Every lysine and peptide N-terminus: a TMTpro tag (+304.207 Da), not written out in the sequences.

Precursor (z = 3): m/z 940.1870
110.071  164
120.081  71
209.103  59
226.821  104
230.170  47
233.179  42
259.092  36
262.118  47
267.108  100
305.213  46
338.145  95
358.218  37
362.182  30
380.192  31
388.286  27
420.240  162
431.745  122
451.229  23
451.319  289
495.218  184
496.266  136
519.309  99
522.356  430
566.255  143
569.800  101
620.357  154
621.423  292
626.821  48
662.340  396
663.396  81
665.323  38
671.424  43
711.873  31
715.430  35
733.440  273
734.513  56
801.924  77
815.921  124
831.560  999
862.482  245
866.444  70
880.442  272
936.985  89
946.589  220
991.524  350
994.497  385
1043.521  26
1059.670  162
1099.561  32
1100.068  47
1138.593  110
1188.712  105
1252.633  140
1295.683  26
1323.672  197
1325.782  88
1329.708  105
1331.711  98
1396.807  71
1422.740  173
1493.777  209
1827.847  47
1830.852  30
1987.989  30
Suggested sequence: DVTIEEFNAVAHELDPIVAK - secure, 99%
PTMs: only the fixed ones; Chemical formula: C115[13C]14H206N26[15N]4O39; Calculated mass: 2817.5410 Da; Precursor error: -0.6 ppm; Matched intensity: 79%
Labelled peaks:
imm H	110.071
imm F	120.081
int. AH	209.103
int. EE	259.092
int. FN	262.118
int. HE	267.108
whole tag	305.213
int. AHE	338.145
int. HEL-18	362.182
int. HEL	380.192
b1	420.240
int. AHEL	451.229
y1	451.319
int. HELD	495.218
b2	519.309
y2	522.356
b3	620.357
y3	621.423
y9^2	663.396
b4-18	715.430
b4	733.440
y4	734.513
b12^2	815.921
y5	831.560
b5	862.482
b13^2	880.442
b14^2	936.985
y6	946.589
b6	991.524
b15^2	994.497
y7	1059.670
b17^2	1099.561
b17^2 isotope	1100.068
b7	1138.593
y8	1188.712
b8	1252.633
a9	1295.683
b9	1323.672
y9	1325.782
y10	1396.807
b10	1422.740
b11	1493.777
b15	1987.989

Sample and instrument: Proteolytic enzyme: trypsin. Analysis was carried out on Orbitrap Fusion Lumos.